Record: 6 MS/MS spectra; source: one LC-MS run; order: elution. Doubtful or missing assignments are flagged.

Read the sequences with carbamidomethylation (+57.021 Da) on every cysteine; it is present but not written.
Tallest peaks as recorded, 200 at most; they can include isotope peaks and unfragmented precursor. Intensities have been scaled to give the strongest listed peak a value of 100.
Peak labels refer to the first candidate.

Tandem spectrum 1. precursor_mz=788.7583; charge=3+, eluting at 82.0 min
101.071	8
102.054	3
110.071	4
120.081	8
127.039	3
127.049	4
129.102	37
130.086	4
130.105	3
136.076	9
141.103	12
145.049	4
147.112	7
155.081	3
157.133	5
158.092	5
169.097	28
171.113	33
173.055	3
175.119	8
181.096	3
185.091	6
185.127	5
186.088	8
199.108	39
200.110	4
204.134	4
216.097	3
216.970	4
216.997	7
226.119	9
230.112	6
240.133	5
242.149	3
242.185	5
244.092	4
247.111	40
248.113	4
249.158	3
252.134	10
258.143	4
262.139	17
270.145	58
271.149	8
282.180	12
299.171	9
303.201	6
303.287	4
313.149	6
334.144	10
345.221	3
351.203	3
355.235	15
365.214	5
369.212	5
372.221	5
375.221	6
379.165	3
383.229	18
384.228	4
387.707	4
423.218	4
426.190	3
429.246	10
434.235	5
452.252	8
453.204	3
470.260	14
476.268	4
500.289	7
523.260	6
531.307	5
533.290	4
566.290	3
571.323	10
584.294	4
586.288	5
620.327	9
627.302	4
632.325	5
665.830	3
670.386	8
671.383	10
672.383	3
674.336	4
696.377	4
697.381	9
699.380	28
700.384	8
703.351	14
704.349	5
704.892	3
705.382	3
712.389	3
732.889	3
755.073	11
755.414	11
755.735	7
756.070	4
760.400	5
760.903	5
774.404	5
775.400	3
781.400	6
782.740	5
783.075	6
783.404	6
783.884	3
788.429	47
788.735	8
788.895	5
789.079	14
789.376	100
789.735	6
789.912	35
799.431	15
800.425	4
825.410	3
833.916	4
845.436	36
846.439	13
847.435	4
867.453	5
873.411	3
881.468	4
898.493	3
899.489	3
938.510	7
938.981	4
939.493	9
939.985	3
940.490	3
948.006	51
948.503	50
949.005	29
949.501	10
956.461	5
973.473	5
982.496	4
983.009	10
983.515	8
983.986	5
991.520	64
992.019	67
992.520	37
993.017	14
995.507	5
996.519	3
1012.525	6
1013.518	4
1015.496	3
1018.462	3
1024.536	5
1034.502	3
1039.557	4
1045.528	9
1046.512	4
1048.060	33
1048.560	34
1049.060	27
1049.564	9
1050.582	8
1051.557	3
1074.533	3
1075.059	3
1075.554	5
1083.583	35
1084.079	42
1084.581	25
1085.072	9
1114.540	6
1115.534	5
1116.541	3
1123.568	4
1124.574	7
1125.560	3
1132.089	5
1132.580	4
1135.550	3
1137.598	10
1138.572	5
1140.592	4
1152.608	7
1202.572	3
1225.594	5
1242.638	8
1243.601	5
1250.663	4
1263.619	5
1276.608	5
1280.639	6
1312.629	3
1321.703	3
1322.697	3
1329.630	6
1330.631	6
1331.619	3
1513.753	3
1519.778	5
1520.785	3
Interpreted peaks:
- y2, 262.139
- y3, 375.221
- y4, 476.268
- y5, 533.290
- y6, 620.327
- y8, 845.436
- y8++, 423.218
- y17++, 948.006
- y18++, 991.520
- y19++, 1048.060
- y20++, 1083.583
- y21++, 1132.089
- y21+++, 755.073
- b2, 199.108
- b3, 270.145
- b4, 383.229
- b5, 470.260
- b10++, 531.307
- b13++, 696.377
- b14++, 760.400
- b19++, 995.507
- y5-H2O++, 258.143
- y9-NH3, 956.461
- y17-H2O++, 938.981
- y17-NH3++, 939.493
- y18-H2O++, 982.496
- y18-NH3++, 983.009
- y19-NH3++, 1039.557
- y20-NH3++, 1075.059
- b2-H2O, 181.096
- b3-H2O, 252.134
- b4-H2O, 365.214
- b5-H2O, 452.252
- b15-NH3++, 800.425
- a2, 171.113
- a3, 242.149
- a4, 355.235
- prec-H2O+++, 782.740
- internal-PA-CO, 141.103
- internal-AL-CO, 157.133
- internal-PA, 169.097
- internal-SP, 185.091
- internal-AL, 185.127
- internal-QS, 216.097
- internal-PQ, 226.119
- internal-TQ, 230.112
- internal-LK, 242.185
- internal-PAL, 282.180
- internal-SPQ, 313.149
- internal-PALS, 369.212
- immonium Q, 101.071
- b2 iso1, 200.110
- b3 iso1, 271.149
- y21+++ iso1, 755.414
- b14++ iso1, 760.903
- prec-H2O+++ iso1, 783.075
- prec-H2O+++ iso2, 783.404
- y8 iso1, 846.439
- y17++ iso1, 948.503
- y17++ iso2, 949.005
- y17++ iso3, 949.501
- y18-NH3++ iso1, 983.515
- y18++ iso1, 992.019
- y18++ iso2, 992.520
- y18++ iso3, 993.017
- y19++ iso1, 1048.560
- y19++ iso2, 1049.060
- y19++ iso3, 1049.564
- y20-NH3++ iso1, 1075.554
- y20++ iso1, 1084.079
- y20++ iso2, 1084.581
Best hit: TPALSPQRPLTTQQPQSGTLKD (confidence 0.90)
Formula: C101H170N30O35 | Calculated mass: 2363.2445 Da | Precursor neutral mass: 2363.253 Da

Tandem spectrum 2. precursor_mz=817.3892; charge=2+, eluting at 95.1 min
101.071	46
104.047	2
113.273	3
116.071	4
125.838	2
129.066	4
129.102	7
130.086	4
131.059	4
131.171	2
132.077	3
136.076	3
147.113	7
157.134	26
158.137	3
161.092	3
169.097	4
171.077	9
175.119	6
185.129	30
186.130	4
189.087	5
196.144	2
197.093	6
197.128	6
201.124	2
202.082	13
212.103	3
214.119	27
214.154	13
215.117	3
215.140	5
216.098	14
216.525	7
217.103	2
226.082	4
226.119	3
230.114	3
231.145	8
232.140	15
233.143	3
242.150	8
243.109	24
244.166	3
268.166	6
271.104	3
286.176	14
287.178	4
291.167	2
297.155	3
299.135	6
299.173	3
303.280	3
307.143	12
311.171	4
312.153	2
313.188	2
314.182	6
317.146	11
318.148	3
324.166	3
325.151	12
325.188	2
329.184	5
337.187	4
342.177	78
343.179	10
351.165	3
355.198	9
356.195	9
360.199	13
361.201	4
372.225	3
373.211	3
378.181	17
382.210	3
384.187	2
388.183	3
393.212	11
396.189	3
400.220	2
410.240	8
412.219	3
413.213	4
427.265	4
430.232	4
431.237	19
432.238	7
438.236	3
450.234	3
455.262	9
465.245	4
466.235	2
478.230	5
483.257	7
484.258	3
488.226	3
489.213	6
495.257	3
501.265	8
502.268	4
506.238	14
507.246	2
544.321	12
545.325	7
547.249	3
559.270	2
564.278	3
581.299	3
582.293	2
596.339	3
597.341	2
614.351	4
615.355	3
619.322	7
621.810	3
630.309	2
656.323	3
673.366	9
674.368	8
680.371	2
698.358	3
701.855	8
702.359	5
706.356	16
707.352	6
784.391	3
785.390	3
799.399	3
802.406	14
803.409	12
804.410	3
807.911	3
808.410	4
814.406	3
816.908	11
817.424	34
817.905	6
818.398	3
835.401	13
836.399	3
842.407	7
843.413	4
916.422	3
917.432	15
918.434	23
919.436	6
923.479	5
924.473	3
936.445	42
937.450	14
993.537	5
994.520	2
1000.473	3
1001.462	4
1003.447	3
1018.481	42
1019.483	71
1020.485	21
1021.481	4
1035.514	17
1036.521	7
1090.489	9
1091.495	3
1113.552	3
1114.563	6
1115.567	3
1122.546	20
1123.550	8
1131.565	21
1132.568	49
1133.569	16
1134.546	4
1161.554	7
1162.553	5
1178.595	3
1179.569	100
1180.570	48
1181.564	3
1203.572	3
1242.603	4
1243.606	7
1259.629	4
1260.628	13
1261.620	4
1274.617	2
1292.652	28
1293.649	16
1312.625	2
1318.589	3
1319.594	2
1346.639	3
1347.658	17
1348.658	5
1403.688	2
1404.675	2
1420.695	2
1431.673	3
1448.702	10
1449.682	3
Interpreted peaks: no assignments
Best hit: no peptide assigned
Precursor neutral mass: 1632.764 Da

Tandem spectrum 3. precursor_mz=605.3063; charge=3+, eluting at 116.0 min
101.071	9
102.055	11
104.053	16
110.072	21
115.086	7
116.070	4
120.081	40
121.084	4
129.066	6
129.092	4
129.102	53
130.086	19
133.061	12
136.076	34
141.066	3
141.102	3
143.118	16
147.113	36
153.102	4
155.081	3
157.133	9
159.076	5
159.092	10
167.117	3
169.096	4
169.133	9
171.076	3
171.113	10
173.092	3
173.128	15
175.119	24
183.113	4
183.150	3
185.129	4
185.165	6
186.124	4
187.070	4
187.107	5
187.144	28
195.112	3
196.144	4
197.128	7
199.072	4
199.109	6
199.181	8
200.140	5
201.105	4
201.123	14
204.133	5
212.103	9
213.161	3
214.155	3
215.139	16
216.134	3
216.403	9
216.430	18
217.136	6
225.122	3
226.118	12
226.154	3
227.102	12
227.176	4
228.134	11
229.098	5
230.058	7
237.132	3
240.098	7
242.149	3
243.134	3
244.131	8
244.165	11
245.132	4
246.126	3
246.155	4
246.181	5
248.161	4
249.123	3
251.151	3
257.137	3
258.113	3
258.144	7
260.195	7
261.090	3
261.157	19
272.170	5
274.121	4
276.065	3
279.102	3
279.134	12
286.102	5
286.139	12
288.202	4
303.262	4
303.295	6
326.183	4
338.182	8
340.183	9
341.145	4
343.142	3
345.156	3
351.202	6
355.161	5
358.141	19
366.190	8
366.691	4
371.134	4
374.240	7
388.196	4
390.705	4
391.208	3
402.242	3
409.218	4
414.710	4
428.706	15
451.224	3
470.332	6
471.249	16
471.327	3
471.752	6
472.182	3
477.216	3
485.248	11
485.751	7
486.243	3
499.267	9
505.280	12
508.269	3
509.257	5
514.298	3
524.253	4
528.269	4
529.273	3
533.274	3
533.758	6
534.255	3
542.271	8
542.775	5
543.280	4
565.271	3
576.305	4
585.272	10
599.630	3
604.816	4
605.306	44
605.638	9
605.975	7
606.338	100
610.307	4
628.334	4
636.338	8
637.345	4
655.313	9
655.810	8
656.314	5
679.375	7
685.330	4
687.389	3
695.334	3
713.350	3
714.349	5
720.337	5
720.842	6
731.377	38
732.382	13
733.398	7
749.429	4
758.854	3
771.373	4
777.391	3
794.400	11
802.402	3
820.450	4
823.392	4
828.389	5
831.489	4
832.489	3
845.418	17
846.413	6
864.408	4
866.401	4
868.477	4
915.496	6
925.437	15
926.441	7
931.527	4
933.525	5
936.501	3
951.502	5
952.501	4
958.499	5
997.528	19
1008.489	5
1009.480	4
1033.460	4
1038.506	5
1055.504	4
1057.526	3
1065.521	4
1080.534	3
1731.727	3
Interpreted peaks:
- y1, 147.113
- y2, 261.157
- y3, 374.240
- y4, 505.280
- y6, 731.377
- y6++, 366.190
- y7, 845.418
- y8, 958.499
- b7++, 428.706
- b8++, 485.248
- b9++, 542.271
- b11++, 655.313
- b12++, 720.842
- b13++, 777.391
- y1-H2O, 129.102
- y1-NH3, 130.086
- y2-NH3, 244.131
- y6-NH3, 714.349
- y7-NH3, 828.389
- y8-NH3++, 471.249
- b2-CH4SO, 212.103
- b4-H2O, 499.267
- b9-H2O, 1065.521
- b9-NH3++, 533.758
- prec-NH3+++, 599.630
- prec+++, 605.306
- internal-NPE, 341.145
- internal-PEM, 358.141
- internal-NPEM, 472.182
- internal-PEMLN, 585.272
- immonium Q, 101.071
- immonium E, 102.055
- immonium M, 104.053
- y6++ iso1, 366.691
- y8-NH3++ iso1, 471.752
- b8++ iso1, 485.751
- b9-NH3++ iso1, 534.255
- b9++ iso1, 542.775
- b9++ iso2, 543.280
- prec+++ iso1, 605.638
- prec+++ iso2, 605.975
- b11++ iso1, 655.810
- b11++ iso2, 656.314
- y6 iso1, 732.382
Best hit: M[Oxidation]QLKPME[Dehydrated]INPEMLNK (confidence 0.40) / MQLKPM[Oxidation]E[Dehydrated]INPEMLNK (confidence 0.35) / MQLKP[Oxidation]ME[Dehydrated]INPEMLNK (confidence 0.10)
Same sequence; the site is what is uncertain.
Precursor neutral mass: 1812.897 Da

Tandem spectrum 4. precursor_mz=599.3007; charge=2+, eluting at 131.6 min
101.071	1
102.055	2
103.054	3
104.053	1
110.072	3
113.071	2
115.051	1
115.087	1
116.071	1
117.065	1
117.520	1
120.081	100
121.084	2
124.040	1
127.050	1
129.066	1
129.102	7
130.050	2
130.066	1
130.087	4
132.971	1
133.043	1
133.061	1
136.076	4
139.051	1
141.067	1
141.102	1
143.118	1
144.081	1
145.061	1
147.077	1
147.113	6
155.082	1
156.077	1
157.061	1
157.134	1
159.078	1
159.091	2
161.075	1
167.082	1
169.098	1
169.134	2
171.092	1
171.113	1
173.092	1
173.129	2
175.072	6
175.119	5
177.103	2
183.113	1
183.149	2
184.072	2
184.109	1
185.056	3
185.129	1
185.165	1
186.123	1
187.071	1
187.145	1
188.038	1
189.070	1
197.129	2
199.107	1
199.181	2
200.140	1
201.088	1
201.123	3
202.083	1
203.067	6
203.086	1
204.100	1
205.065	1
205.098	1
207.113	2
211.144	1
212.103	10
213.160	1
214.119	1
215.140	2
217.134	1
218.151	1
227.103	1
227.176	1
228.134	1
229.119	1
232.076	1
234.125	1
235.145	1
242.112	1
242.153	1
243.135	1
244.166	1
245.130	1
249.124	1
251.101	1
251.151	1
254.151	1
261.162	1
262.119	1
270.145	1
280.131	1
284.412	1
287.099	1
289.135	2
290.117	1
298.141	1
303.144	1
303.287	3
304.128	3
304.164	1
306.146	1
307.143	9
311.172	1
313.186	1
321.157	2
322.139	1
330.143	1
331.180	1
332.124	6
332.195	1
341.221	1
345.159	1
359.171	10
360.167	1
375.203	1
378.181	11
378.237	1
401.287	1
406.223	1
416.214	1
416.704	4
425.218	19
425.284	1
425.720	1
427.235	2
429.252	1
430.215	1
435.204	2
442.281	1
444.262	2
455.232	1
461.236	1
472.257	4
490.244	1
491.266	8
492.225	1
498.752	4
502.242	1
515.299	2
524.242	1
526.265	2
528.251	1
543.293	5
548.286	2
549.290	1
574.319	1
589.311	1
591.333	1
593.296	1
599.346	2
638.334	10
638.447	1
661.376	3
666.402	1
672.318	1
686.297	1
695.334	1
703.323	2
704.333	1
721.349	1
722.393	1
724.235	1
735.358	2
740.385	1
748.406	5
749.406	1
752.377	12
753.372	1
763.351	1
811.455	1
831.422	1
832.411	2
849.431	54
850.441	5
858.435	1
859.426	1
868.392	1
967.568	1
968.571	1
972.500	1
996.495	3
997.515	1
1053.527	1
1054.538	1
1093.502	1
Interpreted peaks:
- y1, 175.119
- y2, 304.164
- y3, 435.204
- y4, 548.286
- y5, 661.376
- y6, 748.406
- y9, 1053.527
- b2, 145.061
- b3, 202.083
- y7-NH3, 832.411
- y8-NH3++, 490.244
- b2-H2O, 127.050
- b3-H2O, 184.072
- a2, 117.065
- internal-GFT, 306.146
- immonium E, 102.055
- immonium M, 104.053
- immonium F, 120.081
- immonium F iso1, 121.084
- y4 iso1, 549.290
- y6 iso1, 749.406
- y9 iso1, 1054.538
Best hit: GSGFTSLLMER (confidence 0.85)
Formula: C51H84N14O17S | Calculated mass: 1196.5860 Da | Precursor neutral mass: 1196.587 Da

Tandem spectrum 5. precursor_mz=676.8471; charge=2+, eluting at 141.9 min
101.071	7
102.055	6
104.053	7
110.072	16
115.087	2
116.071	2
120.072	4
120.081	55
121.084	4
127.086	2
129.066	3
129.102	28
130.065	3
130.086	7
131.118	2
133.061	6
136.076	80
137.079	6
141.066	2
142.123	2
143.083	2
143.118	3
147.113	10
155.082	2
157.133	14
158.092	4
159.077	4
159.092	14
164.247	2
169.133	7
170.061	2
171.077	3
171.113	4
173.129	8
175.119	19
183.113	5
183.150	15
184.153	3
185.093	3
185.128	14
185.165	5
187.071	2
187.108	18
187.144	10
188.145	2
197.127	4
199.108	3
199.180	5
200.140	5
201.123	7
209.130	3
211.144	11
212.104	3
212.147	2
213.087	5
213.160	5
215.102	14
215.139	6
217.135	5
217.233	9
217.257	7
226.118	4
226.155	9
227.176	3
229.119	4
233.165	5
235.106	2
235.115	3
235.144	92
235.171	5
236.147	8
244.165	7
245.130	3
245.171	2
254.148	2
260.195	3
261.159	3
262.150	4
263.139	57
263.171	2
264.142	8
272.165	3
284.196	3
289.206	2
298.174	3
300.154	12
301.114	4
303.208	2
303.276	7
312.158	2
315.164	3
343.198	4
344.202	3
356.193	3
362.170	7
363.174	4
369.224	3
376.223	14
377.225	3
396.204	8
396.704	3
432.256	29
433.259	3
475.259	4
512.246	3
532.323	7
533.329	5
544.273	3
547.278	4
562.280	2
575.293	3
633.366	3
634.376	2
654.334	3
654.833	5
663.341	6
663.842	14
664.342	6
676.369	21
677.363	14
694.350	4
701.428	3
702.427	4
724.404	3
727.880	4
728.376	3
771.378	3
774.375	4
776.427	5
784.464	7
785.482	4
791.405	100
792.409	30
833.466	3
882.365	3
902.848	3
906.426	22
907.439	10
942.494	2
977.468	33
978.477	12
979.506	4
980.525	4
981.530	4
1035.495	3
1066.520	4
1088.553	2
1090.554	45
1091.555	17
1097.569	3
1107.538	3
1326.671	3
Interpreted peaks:
- y1, 175.119
- y2, 262.150
- y4, 432.256
- y5, 547.278
- y6, 694.350
- y7, 791.405
- y7++, 396.204
- y8, 906.426
- y9, 977.468
- y10, 1090.554
- b2, 263.139
- b3, 376.223
- b5, 562.280
- y1-NH3, 158.092
- y7-NH3, 774.375
- b2-H2O, 245.130
- b5-H2O, 544.273
- a2, 235.144
- internal-GI-CO, 143.118
- internal-LA-CO, 157.133
- internal-AD-CO, 159.077
- internal-GI, 171.113
- internal-IS-CO, 173.129
- internal-IS-H2O, 183.113
- internal-DP-CO, 185.093
- internal-LA, 185.128
- internal-VL-CO, 185.165
- internal-AD, 187.071
- internal-IS, 201.123
- internal-DP, 213.087
- internal-VL, 213.160
- internal-VLA, 284.196
- internal-LAD, 300.154
- immonium F, 120.081
- immonium Y, 136.076
- immonium F iso1, 121.084
- immonium Y iso1, 137.079
- a2 iso1, 236.147
- b2 iso1, 264.142
- b3 iso1, 377.225
- y7++ iso1, 396.704
- y4 iso1, 433.259
- y7 iso1, 792.409
- y9 iso1, 978.477
- y10 iso1, 1091.555
Best hit: YVLADPFN[Deamidated]GISR (confidence 0.90)
Formula: C62H93N15O19 | Calculated mass: 1351.6772 Da | Precursor neutral mass: 1351.680 Da

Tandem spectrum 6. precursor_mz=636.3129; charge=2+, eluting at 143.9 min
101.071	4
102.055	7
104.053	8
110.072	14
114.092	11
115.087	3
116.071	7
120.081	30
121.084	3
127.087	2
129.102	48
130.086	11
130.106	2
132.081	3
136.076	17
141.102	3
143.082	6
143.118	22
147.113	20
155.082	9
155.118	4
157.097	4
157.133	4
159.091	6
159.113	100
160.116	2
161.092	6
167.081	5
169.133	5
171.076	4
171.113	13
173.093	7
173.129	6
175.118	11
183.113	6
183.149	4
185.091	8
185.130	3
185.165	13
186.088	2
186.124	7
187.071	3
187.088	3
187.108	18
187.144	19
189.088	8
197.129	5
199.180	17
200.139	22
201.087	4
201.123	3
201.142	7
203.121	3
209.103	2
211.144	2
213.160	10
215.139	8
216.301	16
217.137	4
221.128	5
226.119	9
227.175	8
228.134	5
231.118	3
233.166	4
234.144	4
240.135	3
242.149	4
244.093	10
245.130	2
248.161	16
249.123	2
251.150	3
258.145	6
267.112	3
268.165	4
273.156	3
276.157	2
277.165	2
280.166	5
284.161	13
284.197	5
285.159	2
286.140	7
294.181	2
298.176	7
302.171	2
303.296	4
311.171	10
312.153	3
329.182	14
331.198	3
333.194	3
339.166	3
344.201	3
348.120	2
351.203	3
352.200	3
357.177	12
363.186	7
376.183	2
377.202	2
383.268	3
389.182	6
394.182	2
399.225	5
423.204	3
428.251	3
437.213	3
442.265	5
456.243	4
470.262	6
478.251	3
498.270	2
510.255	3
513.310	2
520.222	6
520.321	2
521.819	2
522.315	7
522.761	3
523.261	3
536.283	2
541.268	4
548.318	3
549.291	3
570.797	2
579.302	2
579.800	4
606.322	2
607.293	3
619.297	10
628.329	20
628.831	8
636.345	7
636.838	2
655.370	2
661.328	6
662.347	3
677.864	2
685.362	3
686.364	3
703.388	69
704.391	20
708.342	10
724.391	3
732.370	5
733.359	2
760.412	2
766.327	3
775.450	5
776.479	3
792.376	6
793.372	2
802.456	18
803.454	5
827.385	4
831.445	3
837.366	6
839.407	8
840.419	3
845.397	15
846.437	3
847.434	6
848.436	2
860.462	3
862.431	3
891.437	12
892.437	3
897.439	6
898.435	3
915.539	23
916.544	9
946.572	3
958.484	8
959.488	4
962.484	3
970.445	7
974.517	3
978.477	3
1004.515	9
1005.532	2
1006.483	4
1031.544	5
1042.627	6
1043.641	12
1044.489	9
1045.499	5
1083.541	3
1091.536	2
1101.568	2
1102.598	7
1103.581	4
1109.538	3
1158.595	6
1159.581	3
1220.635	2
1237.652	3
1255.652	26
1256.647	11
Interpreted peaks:
- y1, 147.113
- y2, 248.161
- y3, 363.186
- y4, 510.255
- y6, 724.391
- y7, 839.407
- y8, 970.445
- y9, 1083.541
- b2, 189.088
- b3, 302.171
- y1-H2O, 129.102
- y1-NH3, 130.086
- y5-NH3, 606.322
- b2-H2O, 171.076
- b3-H2O, 284.161
- b8-H2O, 891.437
- a2, 161.092
- immonium M, 104.053
- immonium F, 120.081
- immonium F iso1, 121.084
- y1-H2O iso1, 130.106
- b8-H2O iso1, 892.437
Best hit: STLMDTLFN[Deamidated]TK (confidence 0.85)
Formula: C55H90N12O20S | Calculated mass: 1270.6115 Da | Precursor neutral mass: 1270.611 Da

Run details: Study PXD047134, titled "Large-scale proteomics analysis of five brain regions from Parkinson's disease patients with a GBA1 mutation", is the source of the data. The sample was prepared from Homo sapiens. Tissue lysed in 5% SDS, S-Trap digestion with trypsin, nanoUPLC C18 (T3 HSS) 150 min gradient, Q Exactive HFX, data-dependent acquisition Top20. Sample conditions: material: brain tissue; clinical group: idiopathic Parkinson's disease. Proteolytic enzyme: trypsin. The data were collected using HCD fragmentation.